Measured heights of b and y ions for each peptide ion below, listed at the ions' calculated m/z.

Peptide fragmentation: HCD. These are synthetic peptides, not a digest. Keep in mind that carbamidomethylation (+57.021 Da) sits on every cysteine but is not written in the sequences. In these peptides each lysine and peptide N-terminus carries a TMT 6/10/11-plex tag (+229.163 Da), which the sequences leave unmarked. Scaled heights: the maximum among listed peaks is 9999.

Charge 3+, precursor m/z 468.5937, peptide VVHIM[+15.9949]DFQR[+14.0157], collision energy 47
189.1346, 2199 (y1)
283.1866, 900 (b3^2)
317.1932, 400 (y2)
329.2386, 9999 (b1)
428.3070, 8900 (b2)
464.2616, 1999 (y3)
565.3660, 1200 (b3)
579.2885, 600 (y4)

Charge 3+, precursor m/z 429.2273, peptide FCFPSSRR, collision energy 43
175.1190, 9999 (y1)
209.6297, 400 (y3^2)
253.1457, 100 (y4^2)
301.6721, 1899 (y5^2)
331.2201, 200 (y2)
375.2063, 500 (y6^2)
377.2386, 9101 (b1)
418.2521, 300 (y3)
455.2216, 700 (y7^2)
505.2841, 600 (y4)
537.2693, 5800 (b2)
556.2814, 100 (b7^2)
602.3369, 1000 (y5)
684.3377, 600 (b3)
749.4053, 100 (y6)

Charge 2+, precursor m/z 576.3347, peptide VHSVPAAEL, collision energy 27
132.1019, 300 (y1)
261.1445, 500 (y2)
326.7026, 1400 (b4^2)
329.2386, 300 (b1)
332.1816, 500 (y3)
375.2290, 800 (b5^2)
403.2187, 100 (y4)
410.7476, 4299 (b6^2)
446.2661, 4499 (b7^2)
466.2975, 600 (b2)
500.2715, 6498 (y5)
510.7874, 7001 (b8^2)
553.3296, 1400 (b3)
599.3399, 100 (y6)
652.3979, 9999 (b4)
820.4879, 700 (b6)
891.5250, 1000 (b7)
1020.5676, 300 (b8)

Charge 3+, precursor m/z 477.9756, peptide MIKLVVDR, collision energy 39
175.1190, 9999 (y1)
361.2107, 1177 (b1)
416.2800, 2353 (b3^2)
472.8220, 4118 (b4^2)
479.8160, 588 (y6^2)
522.3562, 4118 (b5^2)
536.3580, 1177 (y7^2)
571.8904, 1765 (b6^2)
629.4039, 5883 (b7^2)

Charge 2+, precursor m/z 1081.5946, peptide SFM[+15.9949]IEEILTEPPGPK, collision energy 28
317.2022, 200 (b1)
376.2757, 400 (y1)
464.2707, 200 (b2)
473.3285, 900 (y2)
530.3500, 800 (y3)
611.3060, 200 (b3)
627.4027, 900 (y4)
724.4555, 9999 (y5)
853.4981, 600 (y6)
954.5458, 700 (y7)
982.4753, 600 (b6)
1067.6299, 700 (y8)
1095.5593, 700 (b7)
1180.7139, 200 (y9)
1208.6434, 500 (b8)
1438.7336, 1100 (b10)

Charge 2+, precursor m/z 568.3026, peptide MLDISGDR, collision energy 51
175.1190, 9999 (y1)
290.1459, 500 (y2)
347.1674, 600 (y3)
361.2107, 4399 (b1)
434.1994, 1200 (y4)
474.2948, 1899 (b2)
547.2834, 3100 (y5)
589.3217, 8798 (b3)
662.3104, 300 (y6)
702.4058, 200 (b4)
775.3945, 200 (y7)

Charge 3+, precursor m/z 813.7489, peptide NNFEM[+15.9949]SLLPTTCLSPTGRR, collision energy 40
175.1190, 7001 (y1)
293.6746, 1000 (y5^2)
331.2201, 400 (y2)
337.1906, 700 (y6^2)
344.2131, 2300 (b1)
388.2415, 500 (y3)
393.7327, 300 (y7^2)
458.2561, 5497 (b2)
473.7480, 900 (y8^2)
524.2719, 1000 (y9^2)
574.7957, 600 (y10^2)
586.3420, 1800 (y5)
605.3245, 6098 (b3)
623.3221, 4899 (y11^2)
673.3740, 1500 (y6)
679.8641, 800 (y12^2)
734.3671, 9999 (b4)
736.4061, 1700 (y13^2)
779.9221, 600 (y14^2)
786.4581, 1100 (y7)
881.4025, 1899 (b5)
946.4887, 900 (y8)
968.4345, 3999 (b6)
1047.5364, 800 (y9)
1081.5186, 1899 (b7)
1148.5841, 700 (y10)
1194.6027, 900 (b8)
1245.6368, 2800 (y11)
1471.8049, 400 (y13)

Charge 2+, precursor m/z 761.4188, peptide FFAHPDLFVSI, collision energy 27
219.1339, 400 (y2)
318.2024, 100 (y3)
465.2708, 100 (y4)
472.7450, 2500 (b6^2)
524.3070, 100 (b2)
529.2870, 5200 (b7^2)
573.3031, 100 (y10^2)
595.3442, 600 (b3)
602.8213, 9999 (b8^2)
652.3555, 6401 (b9^2)
695.8715, 2099 (b10^2)
732.4031, 2700 (b4)
790.4345, 700 (y7)
944.4828, 300 (b6)
1057.5668, 200 (b7)
1204.6353, 200 (b8)

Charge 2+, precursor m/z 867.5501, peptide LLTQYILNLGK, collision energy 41
343.2543, 9999 (b1)
376.2757, 2500 (y1)
433.2972, 5097 (y2)
456.3383, 5497 (b2)
546.3813, 2600 (y3)
557.3860, 3300 (b3)
660.4242, 2800 (y4)
685.4446, 5097 (b4)
773.5082, 2500 (y5)
848.5079, 4199 (b5)
886.5923, 1000 (y6)
961.5920, 1999 (b6)
1049.6556, 700 (y7)
1074.6760, 800 (b7)
1177.7142, 300 (y8)
1188.7190, 700 (b8)
1278.7620, 300 (y9)
1301.8031, 100 (b9)
1391.8459, 200 (y10)